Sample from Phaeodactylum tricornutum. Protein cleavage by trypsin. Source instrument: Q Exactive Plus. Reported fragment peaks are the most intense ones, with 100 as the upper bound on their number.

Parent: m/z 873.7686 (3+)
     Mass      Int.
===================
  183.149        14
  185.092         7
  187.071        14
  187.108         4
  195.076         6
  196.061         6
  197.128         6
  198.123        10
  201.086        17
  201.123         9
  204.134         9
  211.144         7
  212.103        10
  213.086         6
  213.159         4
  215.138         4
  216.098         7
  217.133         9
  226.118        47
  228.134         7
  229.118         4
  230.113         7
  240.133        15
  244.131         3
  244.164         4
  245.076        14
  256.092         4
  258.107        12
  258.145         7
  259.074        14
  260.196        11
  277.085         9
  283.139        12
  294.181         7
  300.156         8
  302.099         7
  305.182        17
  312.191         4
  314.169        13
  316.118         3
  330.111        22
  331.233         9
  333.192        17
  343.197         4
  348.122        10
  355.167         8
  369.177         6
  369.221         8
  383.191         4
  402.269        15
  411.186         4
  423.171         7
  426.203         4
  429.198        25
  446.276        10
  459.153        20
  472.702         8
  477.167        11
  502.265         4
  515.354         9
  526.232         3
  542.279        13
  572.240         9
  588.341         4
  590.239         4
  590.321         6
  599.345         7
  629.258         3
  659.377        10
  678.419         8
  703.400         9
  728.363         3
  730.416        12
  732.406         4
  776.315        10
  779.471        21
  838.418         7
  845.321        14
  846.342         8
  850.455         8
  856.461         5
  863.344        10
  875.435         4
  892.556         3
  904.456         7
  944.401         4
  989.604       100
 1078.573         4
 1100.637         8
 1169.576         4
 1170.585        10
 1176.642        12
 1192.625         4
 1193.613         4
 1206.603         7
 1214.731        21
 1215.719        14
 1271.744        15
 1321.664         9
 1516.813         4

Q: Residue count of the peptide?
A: Residues: 25.

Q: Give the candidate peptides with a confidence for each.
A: EM[+15.9949]AELGESVAADEGPQPITYLAALK - secure

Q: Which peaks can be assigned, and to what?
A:
213.09	b2-CH4SO
240.13	int SVA-H2O
258.11	int AAD
258.15	int SVA
259.07	b2-H2O
260.20	y2
277.09	b2
283.14	int GPQ
294.18	int PIT-H2O
300.16	int ELG
302.10	int DEG
312.19	int PIT
314.17	int AEL
330.11	b3-H2O
331.23	y3
348.12	b3
402.27	y4
429.20	int ELGE
459.15	b4-H2O
477.17	b4
515.35	y5
572.24	b5-H2O
588.34	int PITYL
599.35	y11-NH3 2+
629.26	b6-H2O
659.38	int PITYLA
678.42	y6
776.32	b7
779.47	y7
863.34	b8
892.56	y8
944.40	b9-H2O
989.60	y9
1100.64	y10-NH3
1214.73	y11
1271.74	y12

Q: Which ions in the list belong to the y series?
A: y2, y3, y4, y5, y6, y7, y8, y9, y11 and y12.

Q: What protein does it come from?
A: Major facilitator superfamily (MFS) profile domain-containing protein (PHATRDRAFT_43611, B7FSU9), residues 244 to 268.

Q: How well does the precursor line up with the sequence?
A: Theory gives m/z 873.7668; the error is then +2.1 ppm.

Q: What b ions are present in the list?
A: b2, b3, b4, b7 and b8.